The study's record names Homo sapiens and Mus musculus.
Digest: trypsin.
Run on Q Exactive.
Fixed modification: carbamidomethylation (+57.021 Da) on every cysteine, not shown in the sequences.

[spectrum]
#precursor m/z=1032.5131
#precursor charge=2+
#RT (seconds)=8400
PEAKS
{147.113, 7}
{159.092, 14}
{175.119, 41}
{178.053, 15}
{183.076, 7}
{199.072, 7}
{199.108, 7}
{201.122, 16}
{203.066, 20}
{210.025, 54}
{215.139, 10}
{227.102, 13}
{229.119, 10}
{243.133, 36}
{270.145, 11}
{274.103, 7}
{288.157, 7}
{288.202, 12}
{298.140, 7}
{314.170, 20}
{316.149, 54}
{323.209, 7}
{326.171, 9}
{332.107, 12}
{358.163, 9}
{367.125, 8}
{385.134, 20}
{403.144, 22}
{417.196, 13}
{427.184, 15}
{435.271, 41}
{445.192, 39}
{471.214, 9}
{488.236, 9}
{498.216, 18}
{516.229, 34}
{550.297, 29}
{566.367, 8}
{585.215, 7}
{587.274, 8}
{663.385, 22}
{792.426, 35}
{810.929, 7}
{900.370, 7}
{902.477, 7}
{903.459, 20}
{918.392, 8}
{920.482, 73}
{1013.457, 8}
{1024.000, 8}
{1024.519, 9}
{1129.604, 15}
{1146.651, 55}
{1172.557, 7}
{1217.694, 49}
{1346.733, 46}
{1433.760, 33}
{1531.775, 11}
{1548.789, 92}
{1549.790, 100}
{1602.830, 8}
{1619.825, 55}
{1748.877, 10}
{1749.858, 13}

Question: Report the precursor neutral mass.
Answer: Neutral mass = 2 × (m/z − 1.00728) = 2063.012 Da.

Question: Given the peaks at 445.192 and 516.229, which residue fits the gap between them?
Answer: The peaks are 71.037 apart, matching alanine (A) with residue mass 71.037.

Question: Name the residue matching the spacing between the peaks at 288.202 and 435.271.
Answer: The interval measures 147.069 and matches phenylalanine (F), residue mass 147.068.

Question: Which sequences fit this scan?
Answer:
  SDLEAN[+0.9840]SEALIQEIDFLR	99%

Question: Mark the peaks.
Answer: {"175.119": "y_1", "201.122": "internal DL-CO", "203.066": "b_2", "215.139": "internal LE-CO", "229.119": "internal DL", "243.133": "internal LE", "274.103": "internal AN[+0.9840]S", "288.157": "a_3", "288.202": "y_2", "298.140": "b_3-H2O", "314.170": "internal LEA", "316.149": "b_3", "332.107": "internal N[+0.9840]SE", "358.163": "internal DLE", "403.144": "internal EAN[+0.9840]S", "417.196": "a_4", "427.184": "b_4-H2O", "435.271": "y_3", "445.192": "b_4", "488.236": "a_5", "498.216": "b_5-H2O", "516.229": "b_5", "550.297": "y_4", "663.385": "y_5", "792.426": "y_6", "902.477": "y_7-H2O", "903.459": "y_7-NH3", "920.482": "y_7", "1024.000": "parent-NH3^2", "1146.651": "y_9", "1217.694": "y_10", "1346.733": "y_11", "1433.760": "y_12", "1531.775": "y_13-NH3", "1548.789": "y_13", "1549.790": "y_13+i", "1619.825": "y_14", "1748.877": "y_15"}

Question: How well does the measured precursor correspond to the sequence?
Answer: The computed m/z is 1032.5102; the error is therefore +2.8 ppm.

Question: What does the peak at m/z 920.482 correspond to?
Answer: You are looking at y_7 at m/z 920.482, which corresponds to the last 7 residues (QEIDFLR), charge 1+.

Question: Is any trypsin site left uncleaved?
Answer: There are none.

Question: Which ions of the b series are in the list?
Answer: b2, b3, b4 and b5.